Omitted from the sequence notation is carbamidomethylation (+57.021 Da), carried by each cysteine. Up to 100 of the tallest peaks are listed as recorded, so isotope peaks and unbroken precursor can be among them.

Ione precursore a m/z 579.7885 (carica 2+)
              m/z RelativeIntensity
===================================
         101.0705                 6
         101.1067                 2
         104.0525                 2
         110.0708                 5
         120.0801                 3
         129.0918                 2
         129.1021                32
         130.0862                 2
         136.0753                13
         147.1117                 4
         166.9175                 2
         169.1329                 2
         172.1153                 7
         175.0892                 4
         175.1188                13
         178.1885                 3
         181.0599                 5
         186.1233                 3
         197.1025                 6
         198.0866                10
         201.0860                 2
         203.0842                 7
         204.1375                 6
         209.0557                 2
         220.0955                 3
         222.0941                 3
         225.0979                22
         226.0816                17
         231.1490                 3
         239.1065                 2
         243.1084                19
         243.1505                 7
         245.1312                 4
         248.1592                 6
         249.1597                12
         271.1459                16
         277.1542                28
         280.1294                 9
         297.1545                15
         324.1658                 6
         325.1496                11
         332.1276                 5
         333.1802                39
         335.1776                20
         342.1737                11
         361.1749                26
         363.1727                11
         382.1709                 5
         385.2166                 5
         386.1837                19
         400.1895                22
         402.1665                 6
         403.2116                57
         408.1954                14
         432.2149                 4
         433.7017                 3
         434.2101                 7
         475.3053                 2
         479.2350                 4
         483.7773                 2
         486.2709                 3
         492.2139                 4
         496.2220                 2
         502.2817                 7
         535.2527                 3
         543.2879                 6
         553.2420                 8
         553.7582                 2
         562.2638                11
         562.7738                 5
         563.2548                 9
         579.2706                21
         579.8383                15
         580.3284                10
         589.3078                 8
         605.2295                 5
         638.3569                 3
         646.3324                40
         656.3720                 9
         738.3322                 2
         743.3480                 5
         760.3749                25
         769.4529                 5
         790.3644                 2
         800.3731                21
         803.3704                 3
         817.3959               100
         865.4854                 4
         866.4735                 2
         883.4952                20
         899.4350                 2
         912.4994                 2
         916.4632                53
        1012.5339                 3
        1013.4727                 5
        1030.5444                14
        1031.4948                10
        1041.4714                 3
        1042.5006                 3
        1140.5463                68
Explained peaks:
m/z 175.1188: y1+
m/z 403.2116: y3+
m/z 502.2817: y4+
m/z 589.3078: y5+
m/z 646.3324: y6+
m/z 760.3749: y7+
m/z 817.3959: y8+
m/z 916.4632: y9+
m/z 243.1084: b2+
m/z 342.1737: b3+
m/z 386.1837: y3-NH3+
m/z 743.3480: y7-NH3+
m/z 800.3731: y8-NH3+
m/z 899.4350: y9-NH3+
m/z 1013.4727: y10-NH3+
m/z 225.0979: b2-H2O+
m/z 226.0816: b2-NH3+
m/z 324.1658: b3-H2O+
m/z 325.1496: b3-NH3+
m/z 382.1709: b4-NH3+
m/z 101.0705: a1+
m/z 104.0525: imm M
Peptide: QNVGNGSVPMR
Match probability: 99%
Next best: none
Modifications: none | Precursor error: +1.1 ppm | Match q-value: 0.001 | Neutral mass: 1157.562 Da | Residues whose order the peaks leave open: Q1-N2, P9-M10

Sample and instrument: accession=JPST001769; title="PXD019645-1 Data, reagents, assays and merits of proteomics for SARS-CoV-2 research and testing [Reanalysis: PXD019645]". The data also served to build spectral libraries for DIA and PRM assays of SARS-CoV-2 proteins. Proteins were cut into peptides with trypsin. Note that the instrument was Orbitrap Fusion Lumos.